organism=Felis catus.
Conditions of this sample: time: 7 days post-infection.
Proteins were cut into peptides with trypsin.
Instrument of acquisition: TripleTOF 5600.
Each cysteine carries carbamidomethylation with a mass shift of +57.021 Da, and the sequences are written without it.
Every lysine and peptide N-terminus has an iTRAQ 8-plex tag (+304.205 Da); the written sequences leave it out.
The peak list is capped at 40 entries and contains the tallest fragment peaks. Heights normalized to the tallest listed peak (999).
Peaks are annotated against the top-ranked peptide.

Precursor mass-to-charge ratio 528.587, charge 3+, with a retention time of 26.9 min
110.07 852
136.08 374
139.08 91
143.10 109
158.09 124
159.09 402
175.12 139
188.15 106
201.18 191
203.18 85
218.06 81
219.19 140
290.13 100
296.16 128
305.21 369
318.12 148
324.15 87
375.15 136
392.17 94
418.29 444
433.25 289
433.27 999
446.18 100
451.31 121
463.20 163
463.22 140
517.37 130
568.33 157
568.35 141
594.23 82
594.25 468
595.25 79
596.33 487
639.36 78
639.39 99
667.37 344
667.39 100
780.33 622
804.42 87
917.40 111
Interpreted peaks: imm. H (110.07); imm. Y (136.08); y1-NH3+ (158.09); imm. W (159.09); y1+ (175.12); tag ion (305.21); y2-NH3+ (318.12); y3-NH3+ (375.15); y3+ (392.17); b1+ (433.27); y4-NH3+ (446.18); y4+ (463.20); a2+ (568.33); y5+ (594.25); b2+ (596.33); a3+ (639.39); b3+ (667.37); y6+ (780.33); b4+ (804.42); y7+ (917.40)
Top candidate: QYAHWMAGCR (high)
Molecular formula: C62[13C]7H102N21[15N]O17S2
Explained intensity: 70%
Bonds covered: 8 of 9
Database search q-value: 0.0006
From protein: PH domain-containing protein (FERMT3, A0ABI8AMF2)
Species: Felis catus
Measured neutral mass: 1582.739 Da
Order not fixed by the main ion series: G8-C9